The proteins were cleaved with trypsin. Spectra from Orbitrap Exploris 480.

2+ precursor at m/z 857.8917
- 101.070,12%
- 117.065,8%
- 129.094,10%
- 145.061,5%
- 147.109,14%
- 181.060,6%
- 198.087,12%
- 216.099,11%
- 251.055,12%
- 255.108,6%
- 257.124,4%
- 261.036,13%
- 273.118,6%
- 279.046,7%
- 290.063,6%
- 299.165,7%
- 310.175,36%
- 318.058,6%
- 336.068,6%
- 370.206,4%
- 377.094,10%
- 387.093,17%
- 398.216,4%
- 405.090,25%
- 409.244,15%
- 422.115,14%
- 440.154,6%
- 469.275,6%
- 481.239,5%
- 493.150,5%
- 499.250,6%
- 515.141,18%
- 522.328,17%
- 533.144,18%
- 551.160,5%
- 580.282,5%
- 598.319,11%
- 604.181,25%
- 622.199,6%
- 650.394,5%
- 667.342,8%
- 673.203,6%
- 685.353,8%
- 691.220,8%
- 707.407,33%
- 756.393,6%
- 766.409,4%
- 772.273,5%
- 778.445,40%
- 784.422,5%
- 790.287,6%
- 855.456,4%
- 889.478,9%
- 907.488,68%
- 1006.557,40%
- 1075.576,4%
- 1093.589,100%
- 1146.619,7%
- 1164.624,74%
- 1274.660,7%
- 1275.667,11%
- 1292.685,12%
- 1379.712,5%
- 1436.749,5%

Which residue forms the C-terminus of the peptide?
Lysine (K).

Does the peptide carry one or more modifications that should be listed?
Yes. The peptide carries the following: methylthio (MMTS) blocking on C2.

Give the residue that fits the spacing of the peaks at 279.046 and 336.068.
Peak-to-peak difference 57.022; matches glycine (G), residue mass 57.021.

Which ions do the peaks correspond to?
imm Q: 101.070
int(GS-CO): 117.065
int(GS): 145.061
int(SQ-H2O): 198.087
int(SQ): 216.099
a2+: 251.055
int(GSQ-H2O): 255.108
int(AGQ): 257.124
b2-H2O+: 261.036
int(GSQ): 273.118
b2+: 279.046
y2+: 310.175
b3-H2O+: 318.058
b3+: 336.068
int(AGQL): 370.206
b4-H2O+: 405.090
y3+: 409.244
int(C[+45.9877]GSQ): 422.115
y4+: 522.328
b5-H2O+: 533.144
b5+: 551.160
b6-H2O+: 604.181
b6+: 622.199
b7-H2O+: 691.220
y6+: 707.407
y7+: 778.445
b8-H2O+: 790.287
y8-H2O+: 889.478
y8+: 907.488
y9+: 1006.557
y10-H2O+: 1075.576
y10+: 1093.589
y11-H2O+: 1146.619
y11+: 1164.624
y12-NH3+: 1275.667
y12+: 1292.685
y13+: 1379.712
y14+: 1436.749

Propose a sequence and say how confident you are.
#1 EC[+45.9877]GSQASVEAGQLVYK (0.99)

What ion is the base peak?
Identity of m/z 1093.589: y10+ - the last 10 residues (SVEAGQLVYK), charge 1+.

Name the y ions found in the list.
y2, y3, y4, y6, y7, y8, y9, y10, y11, y12, y13 and y14.

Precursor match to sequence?
Calc. m/z 857.8924, error -0.8 ppm.